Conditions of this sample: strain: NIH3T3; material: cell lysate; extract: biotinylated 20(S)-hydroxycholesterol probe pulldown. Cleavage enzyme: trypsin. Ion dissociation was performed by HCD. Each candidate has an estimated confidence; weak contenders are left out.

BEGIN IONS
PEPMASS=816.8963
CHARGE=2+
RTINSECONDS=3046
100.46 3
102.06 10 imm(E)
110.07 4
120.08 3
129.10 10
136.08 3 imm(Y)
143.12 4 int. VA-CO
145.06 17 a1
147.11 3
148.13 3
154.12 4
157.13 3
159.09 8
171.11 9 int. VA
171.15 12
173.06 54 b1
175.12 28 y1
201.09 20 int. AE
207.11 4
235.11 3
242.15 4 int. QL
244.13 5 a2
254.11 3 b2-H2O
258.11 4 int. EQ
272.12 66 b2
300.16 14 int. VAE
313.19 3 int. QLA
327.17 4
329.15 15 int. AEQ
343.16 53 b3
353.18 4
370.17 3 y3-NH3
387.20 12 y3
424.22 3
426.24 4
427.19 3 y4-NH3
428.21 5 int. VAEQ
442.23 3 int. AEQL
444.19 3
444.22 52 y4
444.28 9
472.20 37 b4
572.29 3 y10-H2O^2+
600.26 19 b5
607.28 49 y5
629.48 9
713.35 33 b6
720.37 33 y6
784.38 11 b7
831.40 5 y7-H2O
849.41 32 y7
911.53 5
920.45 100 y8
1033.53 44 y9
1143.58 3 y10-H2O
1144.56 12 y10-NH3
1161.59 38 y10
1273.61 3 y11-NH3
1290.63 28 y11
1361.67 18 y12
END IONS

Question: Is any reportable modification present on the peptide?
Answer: Yes, list carbamylation on the N-terminus.

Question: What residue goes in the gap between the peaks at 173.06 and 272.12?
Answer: With a residue mass of 99.07, valine (V) matches the gap of 99.06.

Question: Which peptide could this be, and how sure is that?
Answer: (carb)-EVAEQLAEIYGPDR (fairly confident)

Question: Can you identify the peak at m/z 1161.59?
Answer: The signal at m/z 1161.59 corresponds to y10, namely the last 10 residues (QLAEIYGPDR), charge 1+.

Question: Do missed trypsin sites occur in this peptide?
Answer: The peptide contains none.

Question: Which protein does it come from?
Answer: Dolichol-phosphate mannosyltransferase subunit 1 (Dpm1, O70152), residues 73 to 86.

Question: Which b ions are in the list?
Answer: b1, b2, b3, b4, b5, b6 and b7.